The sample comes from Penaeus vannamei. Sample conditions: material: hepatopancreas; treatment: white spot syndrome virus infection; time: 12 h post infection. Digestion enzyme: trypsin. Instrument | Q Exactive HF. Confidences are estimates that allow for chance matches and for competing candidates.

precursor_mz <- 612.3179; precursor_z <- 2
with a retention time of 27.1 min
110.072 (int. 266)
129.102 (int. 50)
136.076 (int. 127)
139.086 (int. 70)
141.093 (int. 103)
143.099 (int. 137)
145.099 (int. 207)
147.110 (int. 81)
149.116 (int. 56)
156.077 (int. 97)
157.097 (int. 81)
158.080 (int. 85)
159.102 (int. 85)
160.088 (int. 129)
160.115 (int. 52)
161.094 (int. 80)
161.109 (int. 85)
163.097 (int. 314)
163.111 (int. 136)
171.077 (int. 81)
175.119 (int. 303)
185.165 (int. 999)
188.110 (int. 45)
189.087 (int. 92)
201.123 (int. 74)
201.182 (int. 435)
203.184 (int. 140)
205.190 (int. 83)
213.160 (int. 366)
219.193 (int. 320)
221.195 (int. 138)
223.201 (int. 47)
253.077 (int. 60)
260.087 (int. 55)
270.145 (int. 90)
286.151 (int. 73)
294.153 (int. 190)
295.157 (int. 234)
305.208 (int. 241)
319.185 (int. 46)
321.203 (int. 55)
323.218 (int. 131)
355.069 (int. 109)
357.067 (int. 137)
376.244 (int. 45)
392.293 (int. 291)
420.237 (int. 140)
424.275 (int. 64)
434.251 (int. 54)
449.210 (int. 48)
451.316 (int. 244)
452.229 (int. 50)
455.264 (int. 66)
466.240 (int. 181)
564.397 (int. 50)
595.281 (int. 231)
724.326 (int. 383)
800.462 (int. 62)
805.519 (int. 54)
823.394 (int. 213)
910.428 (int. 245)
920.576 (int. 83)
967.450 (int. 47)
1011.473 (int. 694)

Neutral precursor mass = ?
The value is 1222.621 Da, the product of (m/z − 1.00728) and 2.

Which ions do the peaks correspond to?
175.12 → y1 +R
466.24 → y3 +YQ
595.28 → y4 +E
724.33 → y5 +E
823.39 → y6 +V
910.43 → y7 +S
1011.47 → y8 +T
213.16 → b2 +LV
286.15 → y2-NH3
449.21 → y3-NH3
185.17 → a2
136.08 → Imm-Y

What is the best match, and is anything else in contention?
LVTSVEEYQR [0.99]

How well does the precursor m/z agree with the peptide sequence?
Computed m/z 612.3170, giving +1.5 ppm error.

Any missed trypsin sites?
It has none.

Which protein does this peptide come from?
Putative von Willebrand factor A domain-containing protein 7 (C7M84_010982, A0A3R7NYX3), residues 398 to 407.

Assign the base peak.
The peak at m/z 185.165 is a2: the first 2 residues (LV), charge 1+, minus CO.